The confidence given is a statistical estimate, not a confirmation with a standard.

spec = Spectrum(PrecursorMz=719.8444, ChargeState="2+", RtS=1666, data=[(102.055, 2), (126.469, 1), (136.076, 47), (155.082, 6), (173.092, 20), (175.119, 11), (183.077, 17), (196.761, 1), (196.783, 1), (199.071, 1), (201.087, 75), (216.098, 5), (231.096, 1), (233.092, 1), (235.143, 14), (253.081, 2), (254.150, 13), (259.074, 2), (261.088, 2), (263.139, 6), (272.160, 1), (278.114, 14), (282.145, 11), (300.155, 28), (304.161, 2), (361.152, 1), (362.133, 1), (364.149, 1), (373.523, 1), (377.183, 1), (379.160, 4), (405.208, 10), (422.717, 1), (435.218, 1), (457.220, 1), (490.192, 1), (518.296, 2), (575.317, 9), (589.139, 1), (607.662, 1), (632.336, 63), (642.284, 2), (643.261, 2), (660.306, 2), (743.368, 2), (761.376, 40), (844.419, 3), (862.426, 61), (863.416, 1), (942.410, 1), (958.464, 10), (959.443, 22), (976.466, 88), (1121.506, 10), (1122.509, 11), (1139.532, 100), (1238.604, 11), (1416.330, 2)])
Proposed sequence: EAVYNTEGGLTER [very strong, 99%]
PTMs: none
Formula: C60H95N17O24
Theoretical neutral mass: 1437.6736 Da
Explained intensity: 92%
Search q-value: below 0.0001
Source protein: pyridoxal kinase (SMACR_04882, A0A8S8ZXR6)
Species: Sordaria macrospora
Neutral mass: 1437.674 Da
Residues the ladder does not order: E1-A2
Peak labels:
1139.532 → y10
976.466 → y9
201.087 → b2
632.336 → y6
862.426 → y8
136.076 → imm(Y)
761.376 → y7
300.155 → b3
959.443 → y9-NH3
173.092 → a2
183.077 → b2-H2O
278.114 → internal-YN
235.143 → internal-VY-CO
1122.509 → y10-NH3
282.145 → b3-H2O
1238.604 → y11
175.119 → y1
958.464 → y9-H2O
405.208 → y3
575.317 → y5
263.139 → internal-VY
216.098 → internal-NT
379.160 → internal-YNT
844.419 → y8-H2O
743.368 → y7-H2O
304.161 → y2
102.055 → a1
518.296 → y4
272.160 → a3
377.183 → internal-VYN
231.096 → internal-TE
361.152 → internal-YNT-H2O

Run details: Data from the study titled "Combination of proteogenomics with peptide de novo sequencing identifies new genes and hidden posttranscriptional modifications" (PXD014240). Sampled organism(s): Sordaria macrospora. Conditions of this sample: strain: R19027 (wild type); genotype: wild type; genome: PRJNA391581; material: mycelium; time: 7 days; medium: BMM liquid medium; method: trypsin digestion, pH 8. Protease for the digest: trypsin.